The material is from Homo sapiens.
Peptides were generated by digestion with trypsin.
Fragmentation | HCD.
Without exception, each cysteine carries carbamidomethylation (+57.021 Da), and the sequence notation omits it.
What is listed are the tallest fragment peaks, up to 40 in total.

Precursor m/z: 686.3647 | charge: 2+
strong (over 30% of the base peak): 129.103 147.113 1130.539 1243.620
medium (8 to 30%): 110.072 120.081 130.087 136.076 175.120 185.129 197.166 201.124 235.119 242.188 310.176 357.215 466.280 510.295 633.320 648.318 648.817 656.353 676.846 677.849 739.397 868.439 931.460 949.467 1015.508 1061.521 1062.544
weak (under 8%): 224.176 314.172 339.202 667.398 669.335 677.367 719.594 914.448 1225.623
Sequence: KLDFETQSLYK - firm, 99%
Modifications: none; Elemental formula: C63H98N14O20; Theoretical neutral mass: 1370.7082 Da; Matched intensity: 77%; Source protein: Protocadherin Fat 4 (FAT4, Q6V0I7); Location: 1377-1387; Taxon: Homo sapiens; Neutral mass: 1370.715 Da
What each peak is:
imm(F) 120.081
y1-H2O 129.103
y1-NH3 130.087
imm(Y) 136.076
y1 147.113
int. SL 201.124
b2-H2O 224.176
b2 242.188
y2 310.176
b3-H2O 339.202
b3 357.215
y4 510.295
b5 633.320
precursor-H2O(2+) 677.367
precursor-NH3(2+) 677.849
y6 739.397
y7 868.439
b8-H2O 931.460
b8 949.467
y8 1015.508
b9 1062.544
y9 1130.539
b10 1225.623
y10 1243.620